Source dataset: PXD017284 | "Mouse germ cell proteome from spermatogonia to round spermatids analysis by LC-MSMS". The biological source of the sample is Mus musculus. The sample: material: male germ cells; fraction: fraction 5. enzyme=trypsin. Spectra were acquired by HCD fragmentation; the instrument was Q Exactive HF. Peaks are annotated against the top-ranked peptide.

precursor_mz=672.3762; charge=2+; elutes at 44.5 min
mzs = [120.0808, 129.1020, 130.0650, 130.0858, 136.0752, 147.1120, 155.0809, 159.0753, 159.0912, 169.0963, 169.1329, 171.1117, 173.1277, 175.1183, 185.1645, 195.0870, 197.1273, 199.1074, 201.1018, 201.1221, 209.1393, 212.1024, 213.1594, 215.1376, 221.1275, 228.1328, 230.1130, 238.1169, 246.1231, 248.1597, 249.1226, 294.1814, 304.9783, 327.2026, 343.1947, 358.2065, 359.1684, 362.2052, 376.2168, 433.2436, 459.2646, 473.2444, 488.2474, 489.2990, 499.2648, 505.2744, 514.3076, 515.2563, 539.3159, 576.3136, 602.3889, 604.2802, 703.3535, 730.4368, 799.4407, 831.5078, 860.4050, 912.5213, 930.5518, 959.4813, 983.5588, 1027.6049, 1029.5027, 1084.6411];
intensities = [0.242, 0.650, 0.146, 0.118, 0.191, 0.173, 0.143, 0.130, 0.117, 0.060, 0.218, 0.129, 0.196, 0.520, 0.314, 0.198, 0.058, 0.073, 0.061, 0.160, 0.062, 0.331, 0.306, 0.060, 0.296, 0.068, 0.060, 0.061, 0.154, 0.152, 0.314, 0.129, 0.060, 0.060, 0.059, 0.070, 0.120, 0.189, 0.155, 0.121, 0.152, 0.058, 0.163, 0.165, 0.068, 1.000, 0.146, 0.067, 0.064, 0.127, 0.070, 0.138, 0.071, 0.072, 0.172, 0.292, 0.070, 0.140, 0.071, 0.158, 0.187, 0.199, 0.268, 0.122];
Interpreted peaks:
129.10  y1-H2O
130.09  y1-NH3
147.11  y1
159.08  b2
248.16  y2
358.21  y3-H2O
376.22  y3
489.30  y4
514.31  y9++
602.39  y5
730.44  y6
930.55  y8
1027.60  y9
1084.64  y10
ID: ASTGPVTQIIQTK
Est. probability: 99%
Modified residues: none | Formula: C58H102N16O20 | Bonds covered: 10 of 12 | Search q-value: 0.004 | Protein match: Host cell factor 1 (Hcfc1, Q61191) | Position in protein: 701-713 | Neutral mass: 1342.738 Da | Order not fixed by the main ion series: A1-S2, V6-T7